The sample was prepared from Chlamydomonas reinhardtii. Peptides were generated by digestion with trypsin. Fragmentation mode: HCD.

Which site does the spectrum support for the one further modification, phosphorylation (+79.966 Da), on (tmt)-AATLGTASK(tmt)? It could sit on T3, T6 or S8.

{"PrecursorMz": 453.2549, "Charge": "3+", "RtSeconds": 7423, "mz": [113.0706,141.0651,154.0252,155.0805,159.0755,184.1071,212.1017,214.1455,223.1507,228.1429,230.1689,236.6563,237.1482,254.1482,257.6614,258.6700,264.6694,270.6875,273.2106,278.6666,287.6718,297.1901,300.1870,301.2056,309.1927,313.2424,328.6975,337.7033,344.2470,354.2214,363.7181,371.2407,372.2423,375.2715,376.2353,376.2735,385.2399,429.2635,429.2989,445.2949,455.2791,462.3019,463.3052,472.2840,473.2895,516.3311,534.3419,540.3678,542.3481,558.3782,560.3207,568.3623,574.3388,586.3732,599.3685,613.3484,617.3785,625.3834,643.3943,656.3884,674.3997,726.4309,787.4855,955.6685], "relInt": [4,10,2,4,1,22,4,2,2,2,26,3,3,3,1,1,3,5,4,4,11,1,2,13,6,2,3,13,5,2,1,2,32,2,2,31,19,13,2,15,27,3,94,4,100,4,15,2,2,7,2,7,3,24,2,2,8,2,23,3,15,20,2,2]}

Modification at T6 explains y2 at 463.3052 and y3 at 534.3419; modification at S8 does not. Supporting ion data: b3 at 473.2895, b4 at 586.3732 and b5 at 643.3943. Fit: T6, not T3. It sits on T6: (tmt)-AATLGT(ph)ASK(tmt).

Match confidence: 0.95
Also possible: (tmt)-AATLGTAS(ph)K(tmt) 0.05
Fragment matches (best match):
141.0651: AS-18 internal
159.0755: AS internal
223.1507: y2-18^2+
230.1689: whole tag
258.6700: y3-18^2+
273.2106: a1
301.2056: b1
309.1927: y4-98^2+
337.7033: y5-98^2+
344.2470: a2
372.2423: b2
376.2735: y1
445.2949: a3
455.2791: b3-18
463.3052: y2
473.2895: b3
516.3311: y3-18
534.3419: y3
558.3782: a4
568.3623: b4-18
586.3732: b4
617.3785: y4-98
625.3834: b5-18
643.3943: b5
674.3997: y5-98
726.4309: b6-98
787.4855: y6-98